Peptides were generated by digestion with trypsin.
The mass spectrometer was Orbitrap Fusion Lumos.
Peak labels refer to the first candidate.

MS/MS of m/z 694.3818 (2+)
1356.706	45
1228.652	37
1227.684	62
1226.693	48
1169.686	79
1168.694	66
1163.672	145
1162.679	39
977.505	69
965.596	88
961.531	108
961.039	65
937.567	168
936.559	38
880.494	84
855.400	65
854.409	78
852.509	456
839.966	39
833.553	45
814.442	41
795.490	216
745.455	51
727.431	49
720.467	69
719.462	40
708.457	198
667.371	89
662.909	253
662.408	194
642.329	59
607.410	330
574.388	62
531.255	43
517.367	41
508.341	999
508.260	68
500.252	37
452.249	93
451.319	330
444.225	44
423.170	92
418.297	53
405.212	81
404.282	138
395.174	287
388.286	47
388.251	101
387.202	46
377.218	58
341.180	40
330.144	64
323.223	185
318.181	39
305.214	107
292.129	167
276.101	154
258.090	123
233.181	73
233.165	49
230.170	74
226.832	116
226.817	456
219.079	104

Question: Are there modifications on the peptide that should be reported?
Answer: Reportable modification: yes; a TMTpro tag on K11.

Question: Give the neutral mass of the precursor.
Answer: A neutral mass of 1386.749 Da follows from (m/z − 1.00728) × 2.

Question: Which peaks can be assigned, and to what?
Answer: 451.319 y1 +K[TMTpro]; 508.341 y2 +G; 607.410 y3 +V; 708.457 y4 +T; 795.490 y5 +S; 852.509 y6 +G; 965.596 y7 +L; 1169.686 y9 +GF; 219.079 b2 +MS; 276.101 b3 +G; 423.170 b4 +F; 258.090 b3-H2O; 395.174 a4; 292.129 int(SGF); 318.181 int(GFL); 405.212 int(SGFL); 305.214 tag ion

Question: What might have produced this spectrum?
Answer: MSGFLGSTVGK[TMTpro]
P(correct): 0.99